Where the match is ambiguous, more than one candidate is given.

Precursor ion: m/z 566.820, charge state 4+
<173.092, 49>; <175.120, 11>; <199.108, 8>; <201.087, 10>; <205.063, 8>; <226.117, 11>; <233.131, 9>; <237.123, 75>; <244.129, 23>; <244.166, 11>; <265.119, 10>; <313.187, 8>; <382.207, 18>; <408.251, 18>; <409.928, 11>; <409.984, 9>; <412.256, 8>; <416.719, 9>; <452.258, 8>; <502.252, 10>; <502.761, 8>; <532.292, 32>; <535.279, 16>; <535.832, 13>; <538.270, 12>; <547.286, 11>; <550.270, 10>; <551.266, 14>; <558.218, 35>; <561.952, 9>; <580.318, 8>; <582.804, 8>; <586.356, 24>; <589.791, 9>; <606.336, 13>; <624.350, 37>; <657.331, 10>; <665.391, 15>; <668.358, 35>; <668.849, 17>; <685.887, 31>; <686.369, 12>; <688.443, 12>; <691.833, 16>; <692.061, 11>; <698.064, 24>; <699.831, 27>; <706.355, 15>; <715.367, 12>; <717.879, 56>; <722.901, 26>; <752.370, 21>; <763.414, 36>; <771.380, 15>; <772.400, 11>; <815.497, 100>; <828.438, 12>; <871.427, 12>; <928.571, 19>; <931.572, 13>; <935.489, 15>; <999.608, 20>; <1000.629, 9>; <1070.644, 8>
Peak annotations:
815.497	y(7)
408.251	y(7)^2+
928.571	y(8) +L
999.608	y(9) +A
1070.644	y(10) +A
535.832	y(10)^2+
586.356	y(11)^2+ +T
665.391	y(13)^2+ +SA
722.901	y(14)^2+ +N[Deamidated]
698.064	y(20)^3+
173.092	b(2) +AT
624.350	b(6)
935.489	b(9) +PVN[Deamidated]
547.286	b(11)^2+ +SA
668.849	b(14)^2+ +TAA
606.336	b(6)-18
502.761	b(10)-18^2+
538.270	b(11)-18^2+
226.117	internal ATA-18
244.129	internal ATA
313.187	internal PSK
412.256	internal PSKV
452.258	internal TPRP
Match: ATPRPTPVN[Deamidated]SATAALPSKVKEK (0.90)
Elemental formula: C99H170N28O32; Theoretical neutral mass: 2263.2536 Da; Bond coverage: 9 of 21; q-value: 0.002; Neutral mass: 2263.251 Da

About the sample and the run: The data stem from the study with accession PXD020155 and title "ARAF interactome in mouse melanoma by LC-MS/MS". Sample organism: Mus musculus. Conditions of this sample: strain: NRAS-mutated mouse melanoma cells; material: cultured melanoma cells; medium: HAM F-12 with 10% fetal bovine serum; extract: anti-ARAF immunoprecipitation, on-bead tryptic digest. Enzyme used for proteolysis: trypsin. Fragment spectra were generated by HCD and measured on Q Exactive HF-X.